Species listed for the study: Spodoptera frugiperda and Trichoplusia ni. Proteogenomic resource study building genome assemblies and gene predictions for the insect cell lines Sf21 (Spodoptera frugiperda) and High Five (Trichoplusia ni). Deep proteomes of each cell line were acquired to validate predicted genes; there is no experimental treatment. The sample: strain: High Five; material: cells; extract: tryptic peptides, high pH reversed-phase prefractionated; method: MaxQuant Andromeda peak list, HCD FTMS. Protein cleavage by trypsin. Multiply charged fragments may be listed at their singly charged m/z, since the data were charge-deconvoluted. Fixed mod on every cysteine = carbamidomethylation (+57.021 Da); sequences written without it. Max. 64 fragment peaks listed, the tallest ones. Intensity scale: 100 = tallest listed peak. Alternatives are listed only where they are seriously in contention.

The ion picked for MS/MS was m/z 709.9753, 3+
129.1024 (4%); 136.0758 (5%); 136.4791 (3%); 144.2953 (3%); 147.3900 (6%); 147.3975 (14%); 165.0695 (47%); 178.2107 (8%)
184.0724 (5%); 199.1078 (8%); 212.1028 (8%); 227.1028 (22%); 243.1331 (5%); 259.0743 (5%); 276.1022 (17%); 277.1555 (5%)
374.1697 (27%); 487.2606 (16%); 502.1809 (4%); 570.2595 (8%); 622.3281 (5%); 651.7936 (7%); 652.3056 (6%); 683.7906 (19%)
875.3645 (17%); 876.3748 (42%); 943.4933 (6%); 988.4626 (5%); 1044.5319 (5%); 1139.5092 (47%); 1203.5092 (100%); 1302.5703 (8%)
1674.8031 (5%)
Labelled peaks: 652.3056 -> y6; 1203.5092 -> y11; 683.7906 -> y12^2 +Y; 276.1022 -> b2 +M(ox)Q; 487.2606 -> y5-H2O; 1139.5092 -> y11-CH4SO; 1302.5703 -> y12-CH4SO; 651.7936 -> y12-CH4SO^2; 212.1028 -> b2-CH4SO; 259.0743 -> b2-NH3; 374.1697 -> int(PEF); 136.0758 -> imm Y
Leading candidate: M(ox)QPEFLYPDDSHM(ox)ASTAR (low)
Observed mass: 2126.904 Da